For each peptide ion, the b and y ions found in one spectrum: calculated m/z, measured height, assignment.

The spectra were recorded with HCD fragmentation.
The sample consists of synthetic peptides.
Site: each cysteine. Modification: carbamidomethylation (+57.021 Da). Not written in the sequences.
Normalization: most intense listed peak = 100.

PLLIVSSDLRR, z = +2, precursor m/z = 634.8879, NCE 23
175.119 93 y1
211.144 35 b2
324.228 65 b3
367.201 12 y6^2
437.312 33 b4
444.304 100 y3
529.819 53 y9^2
536.381 25 b5
559.331 10 y4
586.362 9 y10^2
733.395 19 y6
825.472 48 b8
832.464 25 y7
945.548 9 y8
1094.657 36 b10

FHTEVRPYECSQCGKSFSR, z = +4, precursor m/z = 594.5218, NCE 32
175.119 12 y1
262.151 6 y2
285.135 79 b2
341.188 3 y6^2
386.182 7 b3
409.219 4 y3
421.203 10 y7^2
496.251 45 y4
580.280 3 b9^2
608.763 7 y10^2
620.954 26 y15^3
624.346 12 y5
660.296 3 b10^2
663.968 13 y16^3
673.285 4 y11^2
681.368 29 y6
697.651 100 y17^3
703.812 4 b11^2
743.337 7 y18^3
803.343 11 y13^2
841.398 28 y7
969.457 5 y8
1045.973 4 y17^2

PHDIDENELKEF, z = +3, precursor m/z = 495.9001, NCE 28
166.086 100 y1
235.119 22 b2
268.658 2 y4^2
289.632 22 b5^2
295.129 4 y2
333.179 2 y5^2
350.146 24 b3
354.153 13 b6^2
390.200 5 y6^2
411.175 16 b7^2
423.224 53 y3
463.230 23 b4
475.696 12 b8^2
536.308 59 y4
578.257 49 b5
660.807 13 b11^2
665.350 21 y5
707.299 31 b6
779.393 12 y6
821.342 20 b7
908.436 2 y7
950.385 9 b8
1063.469 6 b9

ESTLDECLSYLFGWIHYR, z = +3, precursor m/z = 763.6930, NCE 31
175.119 17 y1
217.082 11 b2
238.124 1 y3^2
294.666 2 y4^2
318.130 10 b3
338.182 30 y2
387.706 3 y5^2
416.217 9 y6^2
475.241 56 y3
489.751 14 y7^2
546.293 8 y8^2
588.325 40 y4
627.825 7 y9^2
671.341 16 y10^2
727.883 11 y11^2
774.405 22 y5
807.898 16 y12^2
831.426 96 y6
872.419 13 y13^2
929.933 32 y14^2
978.494 100 y7
986.475 9 y15^2
1036.999 3 y16^2
1091.578 51 y8
1254.642 27 y9
1341.674 37 y10
1454.758 9 y11
1614.789 1 y12

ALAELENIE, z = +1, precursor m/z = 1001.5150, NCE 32
185.128 44 b2
256.166 50 b3
261.145 14 y2
375.187 5 y3
385.208 100 b4
498.292 38 b5
504.230 4 y4
627.335 38 b6
741.378 31 b7
854.462 32 b8

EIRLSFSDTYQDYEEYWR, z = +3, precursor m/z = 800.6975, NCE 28
175.119 21 y1
243.134 3 b2
361.198 28 y2
399.235 7 b3
473.209 4 y6^2
474.743 4 b8^2
512.319 5 b4
524.262 33 y3
525.267 38 b9^2
594.751 11 y8^2
599.351 9 b5
606.798 4 b10^2
653.304 46 y4
670.828 4 b11^2
676.283 7 y9^2
728.341 7 b12^2
746.420 18 b6
782.347 61 y5
809.873 2 b13^2
833.452 14 b7
945.410 57 y6
948.479 44 b8
1049.526 72 b9
1060.437 100 y7
1079.479 4 y16^2
1188.496 57 y8
1212.589 35 b10
1340.648 5 b11
1351.559 9 y9
1455.675 8 b12

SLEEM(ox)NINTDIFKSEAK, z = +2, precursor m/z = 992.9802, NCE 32
147.113 21 y1
201.123 60 b2
218.150 44 y2
330.166 27 b3
434.225 57 y4
459.209 22 b4
562.320 35 y5
606.244 11 b5
709.388 50 y6
763.880 9 y13^2
819.888 9 b14^2
822.472 39 y7
833.371 12 b7
937.499 27 y8
1038.547 39 y9
1152.589 100 y10
1265.674 22 y11
1379.717 24 y12

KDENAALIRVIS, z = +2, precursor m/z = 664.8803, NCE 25
106.050 1 y1
219.134 5 y2
244.129 13 b2
318.202 2 y3
373.172 9 b3
474.303 24 y4
487.215 4 b4
506.283 15 b9^2
555.817 31 b10^2
558.252 11 b5
587.388 24 y5
612.359 100 b11^2
629.289 11 b6
700.472 25 y6
742.373 11 b7
771.509 42 y7
842.546 22 y8
855.457 9 b8
956.589 21 y9
1085.631 27 y10
1110.627 5 b10
1200.658 40 y11

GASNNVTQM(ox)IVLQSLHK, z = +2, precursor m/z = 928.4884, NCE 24
284.172 22 y2
397.256 8 y3
444.184 10 b5
484.288 47 y4
543.252 28 b6
612.346 28 y5
644.300 12 b7
725.430 64 y6
763.922 12 y13^2
772.358 9 b8
820.943 15 y14^2
824.499 28 y7
855.436 15 b16^2
864.459 44 y15^2
919.394 7 b9
937.583 27 y8
1032.478 13 b10
1084.618 22 y9
1131.546 16 b11
1212.677 22 y10
1244.630 17 b12
1313.725 100 y11
1372.689 12 b13
1412.793 17 y12
1526.836 7 y13

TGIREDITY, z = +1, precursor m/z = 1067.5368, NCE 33
272.160 5 b3
283.129 2 y2
428.262 17 b4
557.304 8 b5
672.331 100 b6
785.415 16 b7
796.384 4 y6
886.463 15 b8
909.468 3 y7
966.489 3 y8